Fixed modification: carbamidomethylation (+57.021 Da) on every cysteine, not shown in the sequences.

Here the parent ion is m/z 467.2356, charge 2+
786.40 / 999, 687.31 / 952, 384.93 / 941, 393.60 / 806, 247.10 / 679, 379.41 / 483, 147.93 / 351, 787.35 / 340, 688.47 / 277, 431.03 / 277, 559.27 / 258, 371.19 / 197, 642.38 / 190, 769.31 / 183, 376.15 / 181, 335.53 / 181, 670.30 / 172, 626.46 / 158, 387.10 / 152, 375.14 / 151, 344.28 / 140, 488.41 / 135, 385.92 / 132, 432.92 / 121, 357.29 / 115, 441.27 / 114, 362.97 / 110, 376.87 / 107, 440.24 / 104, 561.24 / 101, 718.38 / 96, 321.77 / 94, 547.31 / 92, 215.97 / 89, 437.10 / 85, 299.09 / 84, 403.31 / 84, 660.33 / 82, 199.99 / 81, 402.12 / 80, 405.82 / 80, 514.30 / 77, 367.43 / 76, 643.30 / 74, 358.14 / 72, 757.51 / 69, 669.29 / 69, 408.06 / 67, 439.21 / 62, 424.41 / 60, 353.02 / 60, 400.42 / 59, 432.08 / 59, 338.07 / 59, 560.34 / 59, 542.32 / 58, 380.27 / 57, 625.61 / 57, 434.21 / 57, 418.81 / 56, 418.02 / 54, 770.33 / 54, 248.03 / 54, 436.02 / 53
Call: SKGNTAQVE
Posterior probability: 99%
Modified residues: none | Theoretical neutral mass: 932.4563 Da | Error: +0.3 ppm | Bonds covered: 5 of 8 | From protein: Checkpoint signal transducer rad24 (rad24, P42656) | Precursor neutral mass: 932.457 Da | Order taken from the database: S1-K2, G3-N4, T5-A6
Annotated peaks:
147.93 y1
247.10 y2
375.14 y3
547.31 y5
718.38 y7
215.97 b2
387.10 b4
559.27 b6
687.31 b7
786.40 b8
393.60 b8²⁺
542.32 b6-NH3
669.29 b7-H2O
670.30 b7-NH3
769.31 b8-NH3
560.34 b6 M+1
688.47 b7 M+1
770.33 b8-NH3 M+1
787.35 b8 M+1

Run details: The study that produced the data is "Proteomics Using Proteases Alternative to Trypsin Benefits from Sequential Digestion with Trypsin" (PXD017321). Sample source (organism): Schizosaccharomyces pombe OY26. The sample: strain: oy26; material: whole cell lysate; extract: in-gel digest with GluC. Cleavage enzyme: Glu-C. Data were collected with CID fragmentation on LTQ Orbitrap Elite. Expect fragment mass errors of up to 0.5 m/z.